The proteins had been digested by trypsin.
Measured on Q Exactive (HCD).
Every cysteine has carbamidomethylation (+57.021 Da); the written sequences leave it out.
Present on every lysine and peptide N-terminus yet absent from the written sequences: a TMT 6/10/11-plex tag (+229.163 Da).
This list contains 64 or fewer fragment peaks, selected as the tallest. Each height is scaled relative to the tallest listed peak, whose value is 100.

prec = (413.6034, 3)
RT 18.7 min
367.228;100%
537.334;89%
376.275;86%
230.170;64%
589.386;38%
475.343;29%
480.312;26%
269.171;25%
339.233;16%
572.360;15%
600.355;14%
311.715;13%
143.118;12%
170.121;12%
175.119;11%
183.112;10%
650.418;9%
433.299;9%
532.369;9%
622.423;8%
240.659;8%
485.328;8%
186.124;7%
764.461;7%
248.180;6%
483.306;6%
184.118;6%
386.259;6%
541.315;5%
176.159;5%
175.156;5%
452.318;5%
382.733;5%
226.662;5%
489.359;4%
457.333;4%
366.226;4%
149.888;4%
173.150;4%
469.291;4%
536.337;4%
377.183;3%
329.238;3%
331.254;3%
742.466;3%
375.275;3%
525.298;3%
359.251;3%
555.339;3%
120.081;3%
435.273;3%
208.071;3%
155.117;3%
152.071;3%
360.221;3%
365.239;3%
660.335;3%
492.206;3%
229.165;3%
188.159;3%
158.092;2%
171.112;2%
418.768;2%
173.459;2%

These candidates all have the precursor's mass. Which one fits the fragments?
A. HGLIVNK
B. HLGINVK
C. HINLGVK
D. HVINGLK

B - HLGINVK.

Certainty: 99%
Fragment assignments:
* 143.12 = internal-LG-28
* 171.11 = internal-LG
* 184.12 = b1(2+)
* 230.17 = whole tag
* 240.66 = b2(2+)
* 269.17 = b3(2+)
* 339.23 = a1
* 359.25 = y1-17
* 367.23 = b1
* 376.28 = y1
* 382.73 = b5(2+)
* 452.32 = a2
* 457.33 = y2-18
* 475.34 = y2
* 480.31 = b2
* 537.33 = b3
* 572.36 = y3-17
* 589.39 = y3
* 622.42 = a4
* 650.42 = b4
* 742.47 = y5-17
* 764.46 = b5